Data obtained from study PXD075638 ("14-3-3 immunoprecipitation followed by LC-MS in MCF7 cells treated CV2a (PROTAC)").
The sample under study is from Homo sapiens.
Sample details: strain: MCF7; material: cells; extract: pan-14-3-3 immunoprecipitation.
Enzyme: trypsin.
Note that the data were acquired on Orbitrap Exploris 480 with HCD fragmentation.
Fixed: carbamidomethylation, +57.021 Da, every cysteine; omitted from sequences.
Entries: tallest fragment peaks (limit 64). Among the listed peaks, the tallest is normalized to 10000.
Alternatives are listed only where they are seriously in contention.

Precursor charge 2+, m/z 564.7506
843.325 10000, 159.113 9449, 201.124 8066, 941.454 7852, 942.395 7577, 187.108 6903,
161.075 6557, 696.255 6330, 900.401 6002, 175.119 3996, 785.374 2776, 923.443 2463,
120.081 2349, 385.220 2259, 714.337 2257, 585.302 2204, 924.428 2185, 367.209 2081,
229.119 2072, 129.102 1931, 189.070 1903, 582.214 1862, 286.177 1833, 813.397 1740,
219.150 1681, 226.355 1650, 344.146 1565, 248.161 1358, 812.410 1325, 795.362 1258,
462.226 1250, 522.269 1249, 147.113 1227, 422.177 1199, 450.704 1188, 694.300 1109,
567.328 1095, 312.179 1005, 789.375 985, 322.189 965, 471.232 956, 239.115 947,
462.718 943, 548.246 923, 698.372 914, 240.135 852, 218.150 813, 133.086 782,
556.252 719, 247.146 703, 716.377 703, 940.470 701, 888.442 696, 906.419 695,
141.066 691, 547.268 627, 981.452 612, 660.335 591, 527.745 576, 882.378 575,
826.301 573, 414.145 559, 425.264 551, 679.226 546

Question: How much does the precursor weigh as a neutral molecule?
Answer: The m/z less the proton mass (1.00728), all multiplied by 2, is 1127.487 Da.

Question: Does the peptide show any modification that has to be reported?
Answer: No modification to report.

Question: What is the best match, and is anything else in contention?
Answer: SVVFNCSCR (prob. 0.99)

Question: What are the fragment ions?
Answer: F immonium 120.081; a2 159.113; y1 175.119; b2 187.108; b3 286.177; y4 582.214; y5-NH3 679.226; y5 696.255; y6-NH3 826.301; y6 843.325; y7 942.395
Likely interfering peptide: DLDAECLHR (2+), giving b2 229.119; y2 312.179; b3 344.146; y3 425.264; y5 714.337; y6 785.374; y7 900.401